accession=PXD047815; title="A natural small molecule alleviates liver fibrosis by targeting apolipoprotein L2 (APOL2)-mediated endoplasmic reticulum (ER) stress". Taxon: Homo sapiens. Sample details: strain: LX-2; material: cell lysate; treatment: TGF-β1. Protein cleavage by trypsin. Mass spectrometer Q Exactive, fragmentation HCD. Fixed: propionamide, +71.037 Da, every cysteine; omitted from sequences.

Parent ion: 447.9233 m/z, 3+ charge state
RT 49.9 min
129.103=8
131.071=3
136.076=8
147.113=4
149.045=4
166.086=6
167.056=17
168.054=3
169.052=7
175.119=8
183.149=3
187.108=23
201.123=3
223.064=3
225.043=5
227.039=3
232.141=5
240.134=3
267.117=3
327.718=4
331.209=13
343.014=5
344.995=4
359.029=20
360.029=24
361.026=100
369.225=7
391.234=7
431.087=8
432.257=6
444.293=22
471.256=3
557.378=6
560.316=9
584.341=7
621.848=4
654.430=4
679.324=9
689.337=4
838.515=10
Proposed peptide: VM[+15.9949]EKPSPLLVGR (confidence 0.99)
Monoisotopic mass: 1340.7486 Da
Mass error: -0.4 ppm
Matched intensity: 19%
Backbone bonds with an ion: 8 of 11
Marked peaks:
129.103=8 (unassigned)
131.071=3 (unassigned)
136.076=8 (unassigned)
147.113=4 (unassigned)
149.045=4 (unassigned)
166.086=6 (unassigned)
167.056=17 (unassigned)
168.054=3 (unassigned)
169.052=7 (unassigned)
175.119=8 (y1)
183.149=3 (unassigned)
187.108=23 (unassigned)
201.123=3 (unassigned)
223.064=3 (unassigned)
225.043=5 (unassigned)
227.039=3 (unassigned)
232.141=5 (y2)
240.134=3 (unassigned)
267.117=3 (unassigned)
327.718=4 (y6 2+)
331.209=13 (y3)
343.014=5 (unassigned)
344.995=4 (unassigned)
359.029=20 (unassigned)
360.029=24 (unassigned)
361.026=100 (unassigned)
369.225=7 (unassigned)
391.234=7 (unassigned)
431.087=8 (unassigned)
432.257=6 (unassigned)
444.293=22 (y4)
471.256=3 (unassigned)
557.378=6 (y5)
560.316=9 (unassigned)
584.341=7 (unassigned)
621.848=4 (y11 2+)
654.430=4 (y6)
679.324=9 (unassigned)
689.337=4 (unassigned)
838.515=10 (y8)